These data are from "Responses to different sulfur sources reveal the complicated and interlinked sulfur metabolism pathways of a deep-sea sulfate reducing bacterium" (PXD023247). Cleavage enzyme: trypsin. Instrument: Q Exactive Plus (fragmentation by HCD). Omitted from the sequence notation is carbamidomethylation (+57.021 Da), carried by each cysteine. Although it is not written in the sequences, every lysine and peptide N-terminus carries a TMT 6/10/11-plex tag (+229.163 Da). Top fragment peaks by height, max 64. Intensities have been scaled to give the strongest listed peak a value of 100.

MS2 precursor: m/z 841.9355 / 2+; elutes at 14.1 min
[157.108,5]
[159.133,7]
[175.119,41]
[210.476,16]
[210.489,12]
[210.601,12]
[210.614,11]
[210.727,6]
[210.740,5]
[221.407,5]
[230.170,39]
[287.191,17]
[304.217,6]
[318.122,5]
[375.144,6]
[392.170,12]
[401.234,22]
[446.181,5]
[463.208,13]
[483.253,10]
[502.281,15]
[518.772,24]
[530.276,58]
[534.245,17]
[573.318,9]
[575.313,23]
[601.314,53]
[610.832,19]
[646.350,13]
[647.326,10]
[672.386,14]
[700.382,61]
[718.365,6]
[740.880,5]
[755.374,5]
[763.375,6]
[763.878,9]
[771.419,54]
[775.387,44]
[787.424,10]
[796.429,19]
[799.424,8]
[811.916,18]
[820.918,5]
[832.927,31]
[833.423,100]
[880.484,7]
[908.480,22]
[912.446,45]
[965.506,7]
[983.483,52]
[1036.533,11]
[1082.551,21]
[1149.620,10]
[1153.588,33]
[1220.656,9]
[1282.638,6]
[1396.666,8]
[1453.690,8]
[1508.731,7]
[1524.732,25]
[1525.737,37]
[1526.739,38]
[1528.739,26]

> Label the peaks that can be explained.
175.119  y1
392.170  y3
463.208  y4
534.245  y5
647.326  y6
718.365  y7
775.387  y8
912.446  y9
983.483  y10
1082.551  y11
1153.588  y12
1282.638  y13
1396.666  y14
287.191  b1
401.234  b2
530.276  b3
601.314  b4
700.382  b5
771.419  b6
908.480  b7
965.506  b8
483.253  b8^2+
1036.533  b9
518.772  b9^2+
1149.620  b10
575.313  b10^2+
1220.656  b11
610.832  b11^2+
646.350  b12^2+
157.108  y1-H2O
318.122  y2-NH3
375.144  y3-NH3
446.181  y4-NH3
502.281  a3
573.318  a4
672.386  a5
880.484  a7
832.927  precursor-H2O^2+
833.423  precursor-NH3^2+
230.170  cleaved tag

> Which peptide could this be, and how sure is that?
GNEAVAHGALAAGCR, 99%